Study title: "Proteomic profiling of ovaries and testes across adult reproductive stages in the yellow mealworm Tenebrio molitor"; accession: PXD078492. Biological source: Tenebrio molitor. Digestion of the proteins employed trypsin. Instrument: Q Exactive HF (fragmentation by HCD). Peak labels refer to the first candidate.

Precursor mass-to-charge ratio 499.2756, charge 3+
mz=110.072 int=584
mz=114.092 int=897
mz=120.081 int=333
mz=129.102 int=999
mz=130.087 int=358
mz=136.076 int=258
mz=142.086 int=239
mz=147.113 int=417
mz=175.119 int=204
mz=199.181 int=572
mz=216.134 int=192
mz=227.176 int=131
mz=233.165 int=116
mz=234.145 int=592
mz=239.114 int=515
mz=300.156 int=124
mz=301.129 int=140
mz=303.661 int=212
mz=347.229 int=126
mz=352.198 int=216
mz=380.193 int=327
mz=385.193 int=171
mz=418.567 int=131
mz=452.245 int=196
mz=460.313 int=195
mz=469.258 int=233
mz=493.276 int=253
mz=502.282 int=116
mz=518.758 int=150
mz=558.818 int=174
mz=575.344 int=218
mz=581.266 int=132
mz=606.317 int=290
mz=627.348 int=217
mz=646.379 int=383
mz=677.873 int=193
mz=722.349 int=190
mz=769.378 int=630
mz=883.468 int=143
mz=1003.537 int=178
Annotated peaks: immonium H = 110.07; a1 = 114.09; y1-H2O = 129.10; y1-NH3 = 130.09; b1 = 142.09; y1 = 147.11; internal LL-CO = 199.18; y2-H2O = 216.13; internal LL = 227.18; y2 = 234.15; internal TH = 239.11; internal ADL = 300.16; y3 = 347.23; a3 = 352.20; b3 = 380.19; y11+++ = 418.57; y4 = 460.31; b4 = 493.28; y9++ = 502.28; b9++ = 518.76; y10++ = 558.82; y5 = 575.34; y11++ = 627.35; y6 = 646.38; y12++ = 677.87; b6 = 722.35; y9 = 1003.54
Best hit: [+42.0106]-VTHINDKADLLSK, probability 99%
Monoisotopic mass: 1494.8042 Da | Explained intensity: 74% | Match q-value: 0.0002 | Source protein: Thioredoxin (A0A678NWD1) | Neutral mass: 1494.805 Da